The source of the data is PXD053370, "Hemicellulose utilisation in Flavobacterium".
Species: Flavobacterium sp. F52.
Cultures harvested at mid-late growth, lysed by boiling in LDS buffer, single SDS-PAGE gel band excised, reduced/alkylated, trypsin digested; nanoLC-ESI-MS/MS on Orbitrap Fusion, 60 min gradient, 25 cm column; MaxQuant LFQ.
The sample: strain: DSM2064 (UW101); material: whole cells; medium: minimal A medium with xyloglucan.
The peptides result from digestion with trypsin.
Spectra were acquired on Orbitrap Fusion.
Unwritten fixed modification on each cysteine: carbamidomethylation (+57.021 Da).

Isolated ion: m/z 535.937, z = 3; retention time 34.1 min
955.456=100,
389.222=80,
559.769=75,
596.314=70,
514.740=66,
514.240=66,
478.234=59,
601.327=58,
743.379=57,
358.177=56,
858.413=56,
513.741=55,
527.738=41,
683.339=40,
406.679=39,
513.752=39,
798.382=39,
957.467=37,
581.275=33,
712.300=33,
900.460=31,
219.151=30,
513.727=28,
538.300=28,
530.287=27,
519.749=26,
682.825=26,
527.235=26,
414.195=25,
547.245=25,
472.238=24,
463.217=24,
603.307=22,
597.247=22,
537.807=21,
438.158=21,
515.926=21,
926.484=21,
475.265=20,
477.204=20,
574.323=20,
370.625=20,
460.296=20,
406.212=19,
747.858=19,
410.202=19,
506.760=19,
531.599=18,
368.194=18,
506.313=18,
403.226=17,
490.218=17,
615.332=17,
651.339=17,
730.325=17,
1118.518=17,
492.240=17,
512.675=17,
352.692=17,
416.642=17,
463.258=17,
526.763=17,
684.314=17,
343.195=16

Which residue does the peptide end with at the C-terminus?
Lysine (K).

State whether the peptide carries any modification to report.
Nope.

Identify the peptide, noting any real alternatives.
1. IQFVYPDFTNHPK | almost certain, 99%

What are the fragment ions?
mz,ion
955.46,y8
389.22,b3
559.77,y9(2+)
596.31,y5
478.23,y8(2+)
743.38,y6
858.41,y7
712.30,internal PDFTNH
682.83,y11(2+)
410.20,internal FVY
651.34,b5
1118.52,y9

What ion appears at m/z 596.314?
m/z 596.314 represents y5, namely the last 5 residues (TNHPK), charge 1+.

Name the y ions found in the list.
y5, y6, y7, y8, y9 and y11.

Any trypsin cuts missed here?
Missed sites: 0.

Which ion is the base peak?
That's y8 at m/z 955.456, in other words the last 8 residues (PDFTNHPK), charge 1+.